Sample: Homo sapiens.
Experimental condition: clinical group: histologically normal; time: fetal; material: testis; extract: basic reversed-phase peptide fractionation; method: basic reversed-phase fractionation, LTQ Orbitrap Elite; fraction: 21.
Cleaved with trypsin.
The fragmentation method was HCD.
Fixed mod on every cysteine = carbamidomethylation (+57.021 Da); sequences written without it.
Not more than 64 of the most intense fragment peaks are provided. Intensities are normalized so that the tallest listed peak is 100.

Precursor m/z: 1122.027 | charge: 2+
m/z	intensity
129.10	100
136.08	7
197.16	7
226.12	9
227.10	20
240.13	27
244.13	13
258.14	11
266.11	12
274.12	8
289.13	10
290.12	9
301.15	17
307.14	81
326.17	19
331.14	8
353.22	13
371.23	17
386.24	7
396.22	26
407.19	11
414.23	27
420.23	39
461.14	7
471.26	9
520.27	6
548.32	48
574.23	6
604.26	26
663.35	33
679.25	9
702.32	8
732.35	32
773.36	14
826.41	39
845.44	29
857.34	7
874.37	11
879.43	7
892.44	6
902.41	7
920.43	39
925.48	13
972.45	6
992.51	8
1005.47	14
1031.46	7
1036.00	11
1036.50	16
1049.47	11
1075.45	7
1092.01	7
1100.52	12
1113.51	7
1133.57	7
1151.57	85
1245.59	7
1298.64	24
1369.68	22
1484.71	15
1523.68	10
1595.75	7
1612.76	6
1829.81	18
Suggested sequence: (carb)-EKLGCQDAFPEVYDKICK
Conf.: 99%
Mods: carbamylation on the N-terminus
Chemical formula: C97H151N25O32S2
Calculated monoisotopic mass: 2242.0398 Da
Matched intensity: 73%
Bond coverage: 15 of 17
Species: Homo sapiens
Measured neutral mass: 2242.039 Da
Residues the ladder does not order: P10-E11, C17-K18
Peak labels: y1-H2O (129.10); y9 (1151.57); y2 (307.14); y4 (548.32); y3 (420.23); y6 (826.41); y5 (663.35); internal-PEVYDK (732.35); b3 (414.23); internal-PEVYD (604.26); b3-H2O (396.22); y10 (1298.64); y11 (1369.68); internal-PE (227.10); internal-PEV (326.17); y15 (1829.81); b2 (301.15); y8-H2O (1036.50); y12 (1484.71); y7 (925.48); internal-DK (244.13); internal-YDK (407.19); y17²⁺ (1036.00); b7 (874.37); y2-H2O (289.13); b4 (471.26); y2-NH3 (290.12); internal-IC (274.12); internal-LGC (331.14); immonium Y (136.08); b7-NH3 (857.34); prec-NH3²⁺ (1113.51); y9-H2O (1133.57); a3 (386.24); b9-NH3 (1075.45); internal-GCQD (461.14); internal-YDKI (520.27); y13 (1612.76)